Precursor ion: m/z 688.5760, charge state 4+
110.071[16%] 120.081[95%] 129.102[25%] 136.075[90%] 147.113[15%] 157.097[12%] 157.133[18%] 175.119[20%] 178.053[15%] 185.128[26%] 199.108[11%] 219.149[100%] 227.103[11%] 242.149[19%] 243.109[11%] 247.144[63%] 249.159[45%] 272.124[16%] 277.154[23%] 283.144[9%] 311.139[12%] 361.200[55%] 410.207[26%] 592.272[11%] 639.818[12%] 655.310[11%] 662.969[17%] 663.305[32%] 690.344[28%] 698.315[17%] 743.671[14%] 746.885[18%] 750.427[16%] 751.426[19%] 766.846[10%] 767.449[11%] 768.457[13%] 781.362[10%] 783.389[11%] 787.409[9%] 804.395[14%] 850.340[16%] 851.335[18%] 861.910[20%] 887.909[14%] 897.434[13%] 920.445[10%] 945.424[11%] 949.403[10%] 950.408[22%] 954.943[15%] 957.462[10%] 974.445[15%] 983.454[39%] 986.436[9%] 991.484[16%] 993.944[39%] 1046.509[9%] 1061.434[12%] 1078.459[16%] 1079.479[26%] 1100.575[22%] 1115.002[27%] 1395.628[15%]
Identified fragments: 147.113 [y1 +K]; 787.409 [y6]; 1046.509 [y8 +MQ]; 1395.628 [y11 +PE[Cation:Na]T]; 698.315 [y11(2+)]; 766.846 [y12(2+) +H]; 887.909 [y14(2+) +IE]; 592.272 [y14(3+)]; 945.424 [y15(2+) +D]; 993.944 [y16(2+) +P]; 662.969 [y16(3+)]; 1079.479 [y18(2+) +GN]; 1115.002 [y19(2+) +A]; 743.671 [y19(3+)]; 781.362 [y20(3+) +L]; 247.144 [b2 +VF]; 410.207 [b3 +Y]; 129.102 [y1-18]; 219.149 [a2]; 157.133 [LA-28 internal]; 185.128 [LA internal]; 242.149 [LAG internal]; 243.109 [AGN internal]; 249.159 [YL-28 internal]; 277.154 [YL internal]; 283.144 [FY-28 internal]; 311.139 [FY internal]; 110.071 [imm. H]; 120.081 [imm. F]; 136.075 [imm. Y]; 663.305 [y16(3+) isotope]
Best hit: VFYLAGNPDIEHPETMQQQQQQK + a sodium ion in place of a proton (+21.982 Da) (site open) 90%
Precursor neutral mass: 2750.275 Da

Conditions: The sample: organism: Glycine max; material: soybean protein isolate; extract: alkaline extraction, acid precipitation, soluble at pH 7.2, ultrafiltration 3 kDa. Proteolytic enzyme: trypsin. Which instrument and fragmentation? Orbitrap Exploris 480 and HCD.